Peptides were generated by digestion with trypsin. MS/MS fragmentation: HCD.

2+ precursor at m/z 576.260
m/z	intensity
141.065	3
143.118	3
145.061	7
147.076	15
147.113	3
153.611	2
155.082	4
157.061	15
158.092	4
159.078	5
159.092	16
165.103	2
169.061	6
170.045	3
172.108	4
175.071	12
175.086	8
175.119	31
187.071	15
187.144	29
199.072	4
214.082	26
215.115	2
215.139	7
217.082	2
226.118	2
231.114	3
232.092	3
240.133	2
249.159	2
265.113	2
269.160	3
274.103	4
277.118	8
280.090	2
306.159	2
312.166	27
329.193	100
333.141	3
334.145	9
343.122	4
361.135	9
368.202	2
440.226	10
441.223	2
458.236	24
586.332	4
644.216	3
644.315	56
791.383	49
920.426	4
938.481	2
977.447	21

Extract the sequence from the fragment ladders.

Precursor (2+) at m/z 576.260: neutral mass 1150.505 Da.

y fragments, read from the C-terminus, starting with one water and one proton (19.018):
y1 175.119: +156.101 = R
y3 329.193: +154.074 = a gap consistent with G + P
y4 458.236: +129.043 = E
y5 644.315: +186.079 = W
y6 791.383: +147.068 = F
y7 920.426: +129.043 = E
y8 977.447: +57.021 = G
End of the y ladder to MH+: 174.07 = a gap consistent with A + C, or S + S

b ions in order from the N-terminus, measured from a proton (1.007):
b2 175.071: +174.064 = a gap consistent with A + C, or S + S
b3 232.092: +57.021 = G
b4 361.135: +129.043 = E

From these steps alone: [174.064 Da]GEFWE[154.074 Da]R.

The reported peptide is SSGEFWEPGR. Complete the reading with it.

- SS: calculated 174.064, observed 174.064
- PG: calculated 154.074, observed 154.074
Calculated mass 1150.504 Da; observed 1150.505 Da.

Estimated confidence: 0.99
Peak annotations: 145.061 = internal-SG | 147.076 = a2 | 155.082 = internal-PG | 157.061 = b2-H2O | 158.092 = y1-NH3 | 159.078 = internal-GE-CO | 159.092 = imm W | 169.061 = internal-GE-H2O | 175.071 = b2 | 175.119 = y1 | 187.071 = internal-GE | 214.082 = b3-H2O | 215.115 = y2-NH3 | 232.092 = b3 | 274.103 = internal-SGE | 277.118 = internal-EF | 312.166 = y3-NH3 | 329.193 = y3 | 333.141 = a4 | 343.122 = b4-H2O | 361.135 = b4 | 440.226 = y4-H2O | 458.236 = y4 | 644.315 = y5 | 791.383 = y6 | 920.426 = y7 | 977.447 = y8